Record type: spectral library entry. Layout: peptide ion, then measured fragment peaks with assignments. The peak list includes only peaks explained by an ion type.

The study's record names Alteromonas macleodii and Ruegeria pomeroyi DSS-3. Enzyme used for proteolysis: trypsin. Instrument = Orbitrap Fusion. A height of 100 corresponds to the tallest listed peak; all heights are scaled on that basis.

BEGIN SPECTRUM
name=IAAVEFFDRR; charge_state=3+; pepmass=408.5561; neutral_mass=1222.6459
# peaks
157.133(32) "a2"
158.092(15) "y1-17"
166.113(9) "y2^2"
175.119(100) "y1"
185.128(16) "b2"
242.150(7) "int. AAV"
300.155(9) "int. AVE"
313.207(6) "y2-18"
314.192(3) "y2-17"
331.219(27) "y2"
370.695(14) "y5^2"
435.214(8) "y6^2"
484.750(9) "y7^2"
520.269(30) "y8^2"
555.787(52) "y9^2"
576.289(7) "y4-17"
723.356(9) "y5-17"
852.397(10) "y6-17"
END SPECTRUM
Match probability: 0.99

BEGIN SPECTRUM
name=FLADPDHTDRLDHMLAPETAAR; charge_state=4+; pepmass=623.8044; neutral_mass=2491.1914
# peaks
175.119(31) "y1"
233.164(100) "a2"
261.159(32) "b2"
322.671(26) "y6^2"
418.241(27) "y4"
530.253(13) "y5-17"
547.284(16) "y5"
644.335(95) "y6"
682.664(21) "y18^3"
715.372(50) "y7"
744.687(10) "y20^3"
767.351(11) "b13^2"
828.456(41) "y8"
848.925(8) "y15^2"
917.456(9) "y16^2"
959.496(13) "y9"
1096.556(13) "y10"
1097.558(15) "y10+i"
END SPECTRUM
Match probability: 0.99

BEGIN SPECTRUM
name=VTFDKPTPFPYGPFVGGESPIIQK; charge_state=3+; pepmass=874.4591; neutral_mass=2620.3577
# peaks
155.081(16) "int. GP"
173.128(20) "a2"
183.149(7) "int. PI-28"
201.123(23) "b2"
211.144(9) "int. PI"
217.133(43) "int. PF-28"
233.128(20) "int. PY-28"
242.150(7) "int. IQ"
244.129(7) "int. DK"
245.128(37) "int. PF"
257.160(12) "y2-18"
258.144(19) "y2-17"
261.123(10) "int. PY"
275.172(20) "y2"
298.176(6) "int. SPI"
302.149(22) "int. GPF"
318.144(19) "int. PYG"
324.228(5) "int. PII"
330.181(6) "b3-18"
344.197(9) "int. PFV"
364.149(5) "int. TFD"
388.255(25) "y3"
391.195(5) "int. FDK"
401.218(7) "int. GPFV"
443.229(8) "int. PTPF"
452.287(5) "int. PIIQ"
463.218(8) "b4"
562.266(11) "int. PFPYG"
591.313(5) "b5"
598.392(32) "y5"
636.348(10) "y12^2"
661.333(9) "int. PYGPFV"
685.425(19) "y6"
789.411(11) "b7"
794.921(8) "y15^2"
814.466(5) "y7"
871.487(23) "y8"
928.508(100) "y9"
1015.524(8) "b9-18"
1027.577(31) "y10"
1033.534(34) "b9"
1174.644(10) "y11"
1271.698(18) "y12"
1293.651(12) "b11"
1328.719(16) "y13"
1350.673(17) "b12"
1491.781(5) "y14"
1588.837(6) "y15"
END SPECTRUM
Match probability: 0.99

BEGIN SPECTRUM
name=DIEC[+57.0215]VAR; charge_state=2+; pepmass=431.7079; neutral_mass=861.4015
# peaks
158.092(3) "y1-17"
171.113(1) "int. VA"
175.119(17) "y1"
201.123(100) "a2"
215.138(2) "int. IE-28"
229.119(7) "b2"
232.111(4) "int. C[+57.0215]V-28"
243.134(1) "int. IE"
246.156(11) "y2"
260.106(2) "int. C[+57.0215]V"
272.070(6) "int. EC[+57.0215]-18"
290.080(5) "int. EC[+57.0215]"
328.198(2) "y3-17"
345.224(9) "y3"
371.138(3) "int. EC[+57.0215]V-18"
389.148(2) "int. EC[+57.0215]V"
488.228(2) "y4-17"
505.254(24) "y4"
616.286(9) "y5-18"
634.296(58) "y5"
747.378(1) "y6"
END SPECTRUM
Match probability: 0.99

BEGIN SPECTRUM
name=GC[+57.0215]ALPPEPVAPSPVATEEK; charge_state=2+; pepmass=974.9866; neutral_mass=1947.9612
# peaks
169.134(2) "int. PV-28"
195.113(2) "int. PP"
197.128(2) "int. PV"
199.108(1) "int. PE-28"
218.059(12) "b2"
227.102(5) "int. PE"
258.145(3) "y2-18"
268.165(2) "int. PVA"
276.155(5) "y2"
289.096(44) "b3"
324.154(24) "int. PPE"
387.189(1) "y3-18"
405.198(2) "y3"
471.235(2) "a5"
499.233(2) "b5"
506.245(3) "y4"
520.276(6) "int. PPEPV"
577.282(5) "y5"
591.312(7) "int. PPEPVA"
612.826(2) "y12^2"
613.329(2) "y12^2+i"
773.402(7) "y7"
774.401(100) "y15^2"
957.487(18) "y9"
1028.527(9) "y10"
1224.639(23) "y12"
1450.737(9) "y14"
1547.797(37) "y15"
END SPECTRUM
Match probability: 0.99

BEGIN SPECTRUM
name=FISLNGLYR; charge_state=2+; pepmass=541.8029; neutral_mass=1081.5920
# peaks
158.092(3) "y1-17"
171.113(3) "int. GL"
172.072(2) "int. NG"
173.128(8) "int. IS-28"
175.119(11) "y1"
183.113(1) "int. IS-18"
201.123(5) "int. IS"
233.164(64) "a2"
261.159(11) "b2"
285.155(4) "int. LNG"
321.155(6) "y2-17"
330.180(5) "b3-18"
338.181(3) "y2"
348.192(3) "b3"
372.187(3) "int. SLNG"
434.241(1) "y3-17"
451.267(1) "y3"
491.259(1) "y4-17"
508.287(8) "y4"
605.304(4) "y5-17"
622.330(17) "y5"
735.413(11) "y6"
804.440(3) "y7-18"
805.423(6) "y7-17"
822.445(100) "y7"
935.528(6) "y8"
END SPECTRUM
Match probability: 0.99